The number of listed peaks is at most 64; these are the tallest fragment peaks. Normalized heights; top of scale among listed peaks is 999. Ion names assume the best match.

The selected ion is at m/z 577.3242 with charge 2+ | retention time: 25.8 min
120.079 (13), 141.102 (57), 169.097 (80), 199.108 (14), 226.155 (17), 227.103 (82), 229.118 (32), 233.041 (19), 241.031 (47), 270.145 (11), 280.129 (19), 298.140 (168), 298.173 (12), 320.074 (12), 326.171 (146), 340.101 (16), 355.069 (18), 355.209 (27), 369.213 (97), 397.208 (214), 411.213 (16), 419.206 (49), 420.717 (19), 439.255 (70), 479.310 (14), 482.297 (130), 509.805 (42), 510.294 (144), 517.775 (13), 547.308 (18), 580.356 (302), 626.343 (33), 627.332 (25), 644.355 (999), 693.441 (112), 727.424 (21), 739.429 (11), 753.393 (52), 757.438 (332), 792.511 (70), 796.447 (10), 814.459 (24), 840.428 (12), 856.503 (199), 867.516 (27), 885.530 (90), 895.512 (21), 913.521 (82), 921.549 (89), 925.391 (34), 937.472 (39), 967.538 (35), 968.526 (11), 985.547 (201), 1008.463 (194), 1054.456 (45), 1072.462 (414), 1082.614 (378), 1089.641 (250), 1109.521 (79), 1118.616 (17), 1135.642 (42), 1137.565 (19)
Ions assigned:
y3 +PRM(ox): 419.206
y5 +PK: 644.355
y6 +L: 757.438
y7 +V: 856.503
y8 +E: 985.547
b2 +AP: 169.097
b3 +E: 298.140
b4 +V: 397.208
b5 +L: 510.294
y3-CH4SO: 355.209
y5-CH4SO: 580.356
y5-NH3: 627.332
y6-CH4SO: 693.441
y7-CH4SO: 792.511
y8-CH4SO: 921.549
y8-H2O: 967.538
y8-NH3: 968.526
b3-H2O: 280.129
a2: 141.102
a3: 270.145
a4: 369.213
a5: 482.297
internal PE-CO: 199.108
internal PK: 226.155
internal PE: 227.103
internal EV: 229.118
internal PEV: 326.171
internal PEVL: 439.255
internal PKPR: 479.310
Best hit: APEVLPKPRM(ox)
Estimated confidence: 99%
Mods: oxidation on M10; Molecular formula: C51H88N14O14S; Mass error: +1.2 ppm; Share of listed intensity explained: 64%; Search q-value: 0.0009; Observed mass: 1152.634 Da

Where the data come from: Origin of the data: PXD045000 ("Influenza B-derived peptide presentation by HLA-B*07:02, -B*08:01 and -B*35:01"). The sample is from Homo sapiens. Experimental condition: strain: C1R.B*07:02; material: B-lymphoblastoid cells; genotype: transfected with HLA-B*07:02; treatment: uninfected; extract: HLA class I peptides immunopurified with W6/32 antibody; fraction: pool 4. The workflow contained no protease digestion step. Data acquired on Q Exactive.